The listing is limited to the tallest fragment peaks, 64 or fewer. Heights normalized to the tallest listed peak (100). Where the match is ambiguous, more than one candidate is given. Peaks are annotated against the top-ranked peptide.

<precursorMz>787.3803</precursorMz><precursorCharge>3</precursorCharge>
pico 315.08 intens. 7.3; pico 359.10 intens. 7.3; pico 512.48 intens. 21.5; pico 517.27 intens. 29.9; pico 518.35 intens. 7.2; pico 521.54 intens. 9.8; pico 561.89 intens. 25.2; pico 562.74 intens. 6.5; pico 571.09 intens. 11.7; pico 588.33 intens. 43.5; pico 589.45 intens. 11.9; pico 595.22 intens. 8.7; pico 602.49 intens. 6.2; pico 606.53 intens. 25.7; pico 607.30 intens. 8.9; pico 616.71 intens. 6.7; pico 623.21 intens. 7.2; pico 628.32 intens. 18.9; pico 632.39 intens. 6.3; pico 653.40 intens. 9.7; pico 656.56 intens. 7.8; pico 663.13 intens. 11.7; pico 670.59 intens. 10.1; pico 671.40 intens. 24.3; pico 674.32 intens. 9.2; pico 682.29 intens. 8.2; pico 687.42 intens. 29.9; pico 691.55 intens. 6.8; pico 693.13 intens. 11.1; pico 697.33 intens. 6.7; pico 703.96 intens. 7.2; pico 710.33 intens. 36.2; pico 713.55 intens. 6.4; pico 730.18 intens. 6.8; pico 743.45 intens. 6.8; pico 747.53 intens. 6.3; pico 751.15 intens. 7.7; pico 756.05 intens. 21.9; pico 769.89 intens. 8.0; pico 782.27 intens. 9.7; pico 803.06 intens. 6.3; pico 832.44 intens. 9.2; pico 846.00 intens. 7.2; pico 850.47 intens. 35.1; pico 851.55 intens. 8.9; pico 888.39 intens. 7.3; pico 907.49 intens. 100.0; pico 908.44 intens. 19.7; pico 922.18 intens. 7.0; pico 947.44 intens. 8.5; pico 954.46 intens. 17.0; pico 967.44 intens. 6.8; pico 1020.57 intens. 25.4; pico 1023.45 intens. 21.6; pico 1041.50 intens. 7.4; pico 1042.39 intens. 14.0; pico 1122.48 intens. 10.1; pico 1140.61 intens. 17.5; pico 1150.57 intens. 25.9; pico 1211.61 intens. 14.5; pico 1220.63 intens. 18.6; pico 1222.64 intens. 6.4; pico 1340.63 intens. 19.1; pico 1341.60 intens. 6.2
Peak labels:
y3 +SPR: 359.10
y5 +GT: 517.27
y6 +A: 588.33
y7 +V: 687.42
y8 +Y: 850.47
y9 +G: 907.49
y10 +L: 1020.57
y12 +AE: 1220.63
y14^2+ +SV: 703.96
y19^2+: 947.44
b7: 710.33
b9 +PF: 954.46
b10 +S: 1041.50
b10^2+: 521.54
b11 +V: 1140.61
b11^2+: 571.09
b12 +A: 1211.61
b12^2+: 606.53
b13 +E: 1340.63
b15^2+ +LG: 756.05
y8-H2O: 832.44
b10-H2O: 1023.45
b11-H2O^2+: 561.89
a7: 682.29
y5 M+1: 518.35
y6 M+1: 589.45
y8 M+1: 851.55
y9 M+1: 908.44
b13 M+1: 1341.60
Best candidate: SHNQGGEPFSVAELGYVAGTSPR [99%]
Error: -0.1 ppm | Explained intensity: 64% | Cleavages seen: 13 of 22 | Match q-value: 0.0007 | Protein's organism: Pogona vitticeps | Stretches of unproven order: S1-Q4, G5-E7, P8-F9, G19-T20, S21-R23

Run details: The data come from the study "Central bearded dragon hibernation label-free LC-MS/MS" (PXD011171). Sample source (organism): Pogona vitticeps. Protein cleavage by trypsin. The instrument in this experiment was Orbitrap Fusion Lumos. MS2 resolution: low (0.5 m/z tolerance).